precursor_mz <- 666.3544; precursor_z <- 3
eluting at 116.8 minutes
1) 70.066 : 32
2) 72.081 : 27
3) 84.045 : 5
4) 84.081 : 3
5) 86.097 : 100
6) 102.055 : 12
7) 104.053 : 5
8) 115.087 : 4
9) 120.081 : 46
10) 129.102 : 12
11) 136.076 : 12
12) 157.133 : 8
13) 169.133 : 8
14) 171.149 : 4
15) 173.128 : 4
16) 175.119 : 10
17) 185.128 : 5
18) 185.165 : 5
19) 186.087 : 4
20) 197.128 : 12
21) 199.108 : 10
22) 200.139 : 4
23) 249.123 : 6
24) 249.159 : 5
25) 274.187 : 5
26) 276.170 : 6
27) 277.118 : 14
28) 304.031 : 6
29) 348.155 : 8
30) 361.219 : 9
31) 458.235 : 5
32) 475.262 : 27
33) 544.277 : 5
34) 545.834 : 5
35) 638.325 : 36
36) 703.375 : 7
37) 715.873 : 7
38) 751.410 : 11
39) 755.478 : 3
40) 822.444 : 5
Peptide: FKEANLPVFEALYNSVR - 0.99
Modifications: none | Formula: C93H141N23O26 | Monoisotopic mass: 1996.0418 Da | Precursor mass error: -0.2 ppm | Intensity explained: 86% | Cleavages seen: 9 of 16 | Source protein: Ketol-acid reductoisomerase, mitochondrial (CNAG_05725, J9VP67) | Protein's organism: Cryptococcus neoformans | Observed mass: 1996.041 Da | Order not shown by the fragments: F1-K2, E3-L6, P7-E10
Fragment annotation:
m/z 70.066: imm(P)
m/z 72.081: imm(V)
m/z 84.045: imm(E-H2O)
m/z 84.081: imm(K-NH3)
m/z 86.097: imm(L/I)
m/z 102.055: imm(E)
m/z 120.081: imm(F)
m/z 136.076: imm(Y)
m/z 157.133: internal AL-CO
m/z 169.133: internal PV-CO
m/z 175.119: y1
m/z 185.128: internal AL
m/z 186.087: internal AN
m/z 197.128: internal PV
m/z 249.123: internal FE-CO
m/z 274.187: y2
m/z 276.170: b2
m/z 277.118: internal FE
m/z 348.155: internal FEA
m/z 361.219: y3
m/z 458.235: b4-H2O
m/z 475.262: y4
m/z 544.277: internal PVFEA
m/z 638.325: y5
m/z 703.375: b6
m/z 751.410: y6
m/z 822.444: y7

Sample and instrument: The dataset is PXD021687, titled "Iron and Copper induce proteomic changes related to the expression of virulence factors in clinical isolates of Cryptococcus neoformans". Species sampled: Cryptococcus neoformans VNI. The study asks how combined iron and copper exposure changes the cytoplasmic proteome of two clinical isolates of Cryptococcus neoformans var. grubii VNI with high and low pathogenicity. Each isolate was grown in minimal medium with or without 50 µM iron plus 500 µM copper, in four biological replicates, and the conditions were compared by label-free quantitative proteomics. Conditions of this sample: strain: clinical isolate 2807 (VNI); material: cytoplasmic protein extract of yeast cells; medium: minimal medium. enzyme=trypsin. The data come from Q Exactive HF.